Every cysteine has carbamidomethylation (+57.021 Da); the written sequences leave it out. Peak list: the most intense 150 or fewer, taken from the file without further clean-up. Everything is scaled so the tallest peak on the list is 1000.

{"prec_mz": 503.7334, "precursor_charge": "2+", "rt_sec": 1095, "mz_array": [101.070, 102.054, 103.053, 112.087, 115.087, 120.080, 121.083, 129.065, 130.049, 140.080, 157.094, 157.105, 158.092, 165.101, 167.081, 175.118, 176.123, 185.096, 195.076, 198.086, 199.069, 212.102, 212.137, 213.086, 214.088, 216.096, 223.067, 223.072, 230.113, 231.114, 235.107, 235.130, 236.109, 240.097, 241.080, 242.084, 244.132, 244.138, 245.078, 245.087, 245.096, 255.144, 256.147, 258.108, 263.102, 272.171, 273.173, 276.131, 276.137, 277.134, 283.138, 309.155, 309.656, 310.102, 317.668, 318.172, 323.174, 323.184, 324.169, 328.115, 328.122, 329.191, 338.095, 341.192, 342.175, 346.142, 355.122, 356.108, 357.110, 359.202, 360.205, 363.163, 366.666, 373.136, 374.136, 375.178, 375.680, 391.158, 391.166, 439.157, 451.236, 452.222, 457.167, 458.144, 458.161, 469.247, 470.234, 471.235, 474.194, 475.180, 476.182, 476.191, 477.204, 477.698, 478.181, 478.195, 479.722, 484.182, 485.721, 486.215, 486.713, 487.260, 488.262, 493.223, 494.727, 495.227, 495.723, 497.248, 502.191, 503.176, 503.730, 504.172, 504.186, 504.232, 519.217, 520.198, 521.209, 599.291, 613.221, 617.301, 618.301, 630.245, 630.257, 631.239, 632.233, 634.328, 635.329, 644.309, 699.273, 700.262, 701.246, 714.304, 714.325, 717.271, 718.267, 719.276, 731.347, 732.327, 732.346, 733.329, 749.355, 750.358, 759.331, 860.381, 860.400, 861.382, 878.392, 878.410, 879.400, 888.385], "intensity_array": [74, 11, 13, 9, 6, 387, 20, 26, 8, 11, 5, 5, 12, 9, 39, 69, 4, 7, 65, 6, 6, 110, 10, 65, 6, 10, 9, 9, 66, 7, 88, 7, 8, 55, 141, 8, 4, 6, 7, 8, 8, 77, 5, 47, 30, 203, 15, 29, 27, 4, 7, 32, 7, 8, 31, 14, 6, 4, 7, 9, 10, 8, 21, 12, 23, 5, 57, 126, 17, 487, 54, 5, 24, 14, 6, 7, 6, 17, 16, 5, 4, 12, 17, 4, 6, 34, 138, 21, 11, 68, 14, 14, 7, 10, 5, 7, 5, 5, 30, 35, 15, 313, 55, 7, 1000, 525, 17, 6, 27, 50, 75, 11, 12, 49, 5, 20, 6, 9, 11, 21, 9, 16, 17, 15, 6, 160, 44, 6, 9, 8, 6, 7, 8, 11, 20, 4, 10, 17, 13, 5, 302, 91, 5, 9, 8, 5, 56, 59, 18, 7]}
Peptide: QEDFQSPR (99%)
Molecular formula: C42H63N13O16
Explained intensity: 83%
Backbone bonds with an ion: 7 of 7
Assigned peaks: 494.727 -> parent-18^2; 495.227 -> parent-18^2 M+1; 359.202 -> y3; 120.080 -> Imm-F; 487.260 -> y4; 749.355 -> y6; 272.171 -> y2; 634.328 -> y5; 241.080 -> b2-17; 470.234 -> y4-17; 356.108 -> b3-17; 750.358 -> y6 M+1; 235.107 -> internal-DF-28; 255.144 -> y2-17; 503.730 -> parent^2; 101.070 -> a1; 175.118 -> y1; 230.113 -> a2; 355.122 -> b3-18; 878.392 -> y7; 240.097 -> b2-18; 488.262 -> y4 M+1; 360.205 -> y3 M+1; 504.232 -> parent^2 M+1; 258.108 -> b2; 635.329 -> y5 M+1; 469.247 -> y4-18; 309.155 -> y5-17^2; 317.668 -> y5^2; 263.102 -> internal-DF; 276.131 -> internal-FQ; 366.666 -> y6-17^2; 342.175 -> y3-17; 617.301 -> y5-17; 471.235 -> y4-17 M+1; 520.198 -> b4; 121.083 -> Imm-F M+1; 718.267 -> b6-17; 879.400 -> y7 M+1; 732.327 -> y6-17; 391.158 -> internal-DFQ; 495.723 -> parent-18^2 M+2; 357.110 -> b3-17 M+1; 630.245 -> b5-18; 631.239 -> b5-17; 273.173 -> y2 M+1; 373.136 -> b3; 318.172 -> y5^2 M+1; 341.192 -> y3-18; 158.092 -> y1-17; 102.054 -> Imm-E; 216.096 -> internal-QS; 731.347 -> y6-18; 112.087 -> Imm-R-17; 860.381 -> y7-18; 618.301 -> y5-17 M+1; 236.109 -> internal-DF-28 M+1; 242.084 -> b2-17 M+1; 231.114 -> a2 M+1; 375.178 -> y6^2; 245.078 -> internal-ED; 478.195 -> internal-DFQS; 235.130 -> y4-18^2; 309.656 -> y5-17^2 M+1; 521.209 -> b4 M+1; 632.233 -> b5-17 M+1; 198.086 -> internal-QS-18; 375.680 -> y6^2 M+1; 374.136 -> b3 M+1; 733.329 -> y6-17 M+1; 157.105 -> y1-18; 861.382 -> y7-18 M+1; 256.147 -> y2-17 M+1; 363.163 -> internal-FQS; 244.132 -> y4^2; 277.134 -> internal-FQ M+1; 719.276 -> b6-17 M+1; 176.123 -> y1 M+1

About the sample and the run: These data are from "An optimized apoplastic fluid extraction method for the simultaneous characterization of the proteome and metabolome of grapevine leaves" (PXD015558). Species of origin: Vitis vinifera. Digested with trypsin. The spectra were recorded on TripleTOF 6600.